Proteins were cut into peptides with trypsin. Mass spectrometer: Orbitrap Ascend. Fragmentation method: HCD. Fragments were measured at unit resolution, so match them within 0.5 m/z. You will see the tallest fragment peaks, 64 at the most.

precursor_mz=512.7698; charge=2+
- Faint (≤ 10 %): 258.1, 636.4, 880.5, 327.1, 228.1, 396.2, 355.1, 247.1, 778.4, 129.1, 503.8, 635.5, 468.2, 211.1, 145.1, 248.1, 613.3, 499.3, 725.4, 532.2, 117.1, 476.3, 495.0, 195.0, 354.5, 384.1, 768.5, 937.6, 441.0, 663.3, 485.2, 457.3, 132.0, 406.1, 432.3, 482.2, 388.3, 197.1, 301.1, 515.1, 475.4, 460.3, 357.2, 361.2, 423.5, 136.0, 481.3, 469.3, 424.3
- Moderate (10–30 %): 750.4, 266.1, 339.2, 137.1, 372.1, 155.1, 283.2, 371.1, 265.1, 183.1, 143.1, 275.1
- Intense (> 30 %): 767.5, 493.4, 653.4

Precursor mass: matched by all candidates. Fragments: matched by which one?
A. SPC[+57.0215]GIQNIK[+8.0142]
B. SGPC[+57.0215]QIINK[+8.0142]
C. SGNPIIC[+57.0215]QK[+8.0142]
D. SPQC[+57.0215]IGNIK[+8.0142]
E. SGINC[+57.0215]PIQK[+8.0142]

E fits best.

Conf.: secure
Matched peaks: 155.1 y1 +K[+8.0142] | 283.2 y2 +Q | 396.2 y3 +I | 493.4 y4 +P | 653.4 y5 +C[+57.0215] | 327.1 y5^2 | 767.5 y6 +N | 880.5 y7 +I | 937.6 y8 +G | 145.1 b2 +SG | 258.1 b3 +I | 372.1 b4 +N | 532.2 b5 +C[+57.0215] | 137.1 y1-18 | 265.1 y2-18 | 266.1 y2-17 | 476.3 y4-17 | 750.4 y6-17 | 355.1 b4-17 | 515.1 b5-17 | 725.4 b7-17 | 117.1 a2 | 503.8 prec-18^2 | 768.5 y6 13C